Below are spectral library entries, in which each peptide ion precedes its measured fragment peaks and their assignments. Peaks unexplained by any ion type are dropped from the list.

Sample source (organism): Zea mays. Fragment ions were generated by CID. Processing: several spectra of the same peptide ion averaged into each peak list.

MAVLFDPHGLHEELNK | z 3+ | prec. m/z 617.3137
203.081 121 b2+
261.153 104 y2+
302.148 250 b3+
376.180 95 y6-H2O++
415.229 94 b4+
578.291 179 y10-H2O++
587.295 999 y10++
632.318 117 y5+
644.803 406 y11++
718.341 758 y12++
766.374 106 y13-NH3++
769.372 162 y6+
774.883 882 y13++
815.908 78 y14-NH3++
824.418 700 y14++
859.936 442 y15++
860.437 507 y15++ isotope
882.452 75 y7+
939.478 249 y8+
1173.586 161 y10+
Match confidence: very high, 99%

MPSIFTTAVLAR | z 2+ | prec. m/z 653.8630
280.160 73 internal PSI-H2O
298.118 98 b3-H2O+
298.169 117 internal PSI
316.126 155 b3+
401.215 143 a4+
411.201 52 b4-H2O+
429.208 72 b4+
458.302 65 y4+
529.339 149 y5+
579.328 82 y11-H2O++
588.334 379 y11++
630.383 393 y6+
645.338 143 precursor-NH3++
731.430 718 y7+
878.497 999 y8+
991.580 220 y9+
1060.603 42 y10-H2O+
1078.612 313 y10+
1175.662 90 y11+
1176.672 93 y11+ isotope
Match confidence: very high, 99%

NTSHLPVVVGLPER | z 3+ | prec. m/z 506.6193
366.197 95 b7-H2O++
401.211 338 y3+
412.185 87 a4+
440.185 139 b4+
514.301 130 y4+
515.296 88 y4+ isotope
525.270 144 a5+
553.257 576 b5+
571.311 999 y5+
572.307 158 y5+ isotope
573.319 82 y5+ 2nd isotope
670.379 955 y6+
721.401 115 a7+
749.383 542 b7+
769.446 106 y7+
830.449 129 b8-H2O+
848.460 244 b8+
849.452 114 b8+ isotope
965.568 104 y9+
Match confidence: very high, 99%

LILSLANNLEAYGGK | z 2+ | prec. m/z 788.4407
199.179 148 a2+
227.170 222 b2+
340.252 114 b3+
385.242 87 internal LSLA
409.274 352 b4-H2O+
410.270 94 b4-H2O+ isotope
424.209 166 y4+
427.284 280 b4+
495.248 318 y5+
512.374 130 a5+
522.356 150 b5-H2O+
540.373 76 b5+
610.292 59 y12-NH3++
611.404 112 b6+
618.799 217 y12++
624.288 227 y6+
666.333 38 y13-H2O++
675.349 260 y13++
731.887 97 y14++
737.375 254 y7+
779.415 101 precursor-H2O++
822.454 72 b8-NH3+
839.487 71 b8+
851.413 253 y8+
948.422 89 y9-NH3+
965.457 571 y9+
1036.494 999 y10+
1149.574 244 y11+
1236.603 395 y12+
1349.688 172 y13+
Match confidence: very high, 99%

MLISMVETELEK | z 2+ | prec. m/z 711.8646
217.133 236 a2+
245.127 242 b2+
358.210 125 b3+
389.233 67 y3+
427.230 91 b4-H2O+
445.240 102 b4+
518.275 75 y4+
558.269 62 b5-H2O+
576.280 51 b5+
589.794 78 y10++
619.320 195 y5+
675.345 45 b6+
730.350 47 y6-H2O+
748.362 429 y6+
847.429 576 y7+
978.468 378 y8+
1047.491 60 y9-H2O+
1065.499 999 y9+
1178.582 464 y10+
1291.667 53 y11+
Match confidence: very high, 99%